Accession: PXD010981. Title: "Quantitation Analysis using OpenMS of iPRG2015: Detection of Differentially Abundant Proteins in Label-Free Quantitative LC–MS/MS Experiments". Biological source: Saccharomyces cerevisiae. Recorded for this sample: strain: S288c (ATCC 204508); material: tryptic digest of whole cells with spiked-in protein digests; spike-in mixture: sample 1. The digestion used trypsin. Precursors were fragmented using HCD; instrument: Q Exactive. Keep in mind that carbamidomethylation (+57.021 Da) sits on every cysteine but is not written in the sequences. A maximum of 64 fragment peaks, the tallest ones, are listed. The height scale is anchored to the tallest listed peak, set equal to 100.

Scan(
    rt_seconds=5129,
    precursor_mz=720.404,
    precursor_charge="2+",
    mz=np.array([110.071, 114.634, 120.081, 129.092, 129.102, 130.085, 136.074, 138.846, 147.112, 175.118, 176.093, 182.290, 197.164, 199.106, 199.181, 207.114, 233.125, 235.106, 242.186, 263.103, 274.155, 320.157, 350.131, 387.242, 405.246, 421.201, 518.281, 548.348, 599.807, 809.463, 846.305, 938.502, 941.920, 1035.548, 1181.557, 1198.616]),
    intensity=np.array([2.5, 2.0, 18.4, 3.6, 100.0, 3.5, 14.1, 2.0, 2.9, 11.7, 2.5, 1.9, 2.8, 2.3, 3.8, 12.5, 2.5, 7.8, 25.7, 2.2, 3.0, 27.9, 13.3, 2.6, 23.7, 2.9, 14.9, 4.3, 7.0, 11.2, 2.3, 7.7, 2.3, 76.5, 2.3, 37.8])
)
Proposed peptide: IKYPENFFILR
P(correct): 60%
Competing matches: IKYPENFFLLR - 40%
Fragment ions, taking the likeliest candidate:
imm(F): 120.081
imm(Y): 136.074
y1: 175.118
b2: 242.186
b3: 405.246
y8^2: 518.281
y4: 548.348
y9^2: 599.807
y6: 809.463
y7: 938.502
y8: 1035.548
y9: 1198.616